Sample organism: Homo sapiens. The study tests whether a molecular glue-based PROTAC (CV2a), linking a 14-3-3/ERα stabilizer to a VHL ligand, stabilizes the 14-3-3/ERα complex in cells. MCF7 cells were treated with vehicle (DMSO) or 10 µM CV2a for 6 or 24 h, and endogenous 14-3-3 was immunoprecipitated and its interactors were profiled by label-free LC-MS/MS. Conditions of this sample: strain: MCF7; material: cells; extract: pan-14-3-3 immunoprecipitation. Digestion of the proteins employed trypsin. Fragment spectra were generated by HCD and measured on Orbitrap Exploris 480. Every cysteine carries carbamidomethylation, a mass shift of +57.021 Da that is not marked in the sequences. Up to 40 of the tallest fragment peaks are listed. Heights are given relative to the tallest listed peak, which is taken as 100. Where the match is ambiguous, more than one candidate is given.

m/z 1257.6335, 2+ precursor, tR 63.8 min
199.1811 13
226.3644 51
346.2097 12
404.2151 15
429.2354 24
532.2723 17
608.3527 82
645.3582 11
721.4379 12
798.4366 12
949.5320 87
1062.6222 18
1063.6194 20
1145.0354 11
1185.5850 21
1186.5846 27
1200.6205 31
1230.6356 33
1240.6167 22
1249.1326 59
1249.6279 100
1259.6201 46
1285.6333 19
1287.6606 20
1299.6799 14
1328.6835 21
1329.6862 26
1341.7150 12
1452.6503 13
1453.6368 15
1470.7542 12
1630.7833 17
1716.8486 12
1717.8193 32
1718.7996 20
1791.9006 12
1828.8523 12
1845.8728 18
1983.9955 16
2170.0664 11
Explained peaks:
- y5, 608.3527
- y6 +L, 721.4379
- y8 +PM, 949.5320
- y9 +I, 1062.6222
- b4, 429.2354
- b7 +LQQ, 798.4366
- a2, 199.1811
- y9 isotope, 1063.6194
Peptide candidates:
1. IISDLQQSCEYDIPMLPHVQK - 90%
Modifications: only the fixed ones
Molecular formula: C110H176N28O35S2
Monoisotopic mass: 2513.2294 Da
Share of listed intensity explained: 26%
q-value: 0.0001
Taxon: Homo sapiens
Residues the ladder does not order: I1-D4, L5-Q7, S8-D12, P14-M15, P17-K21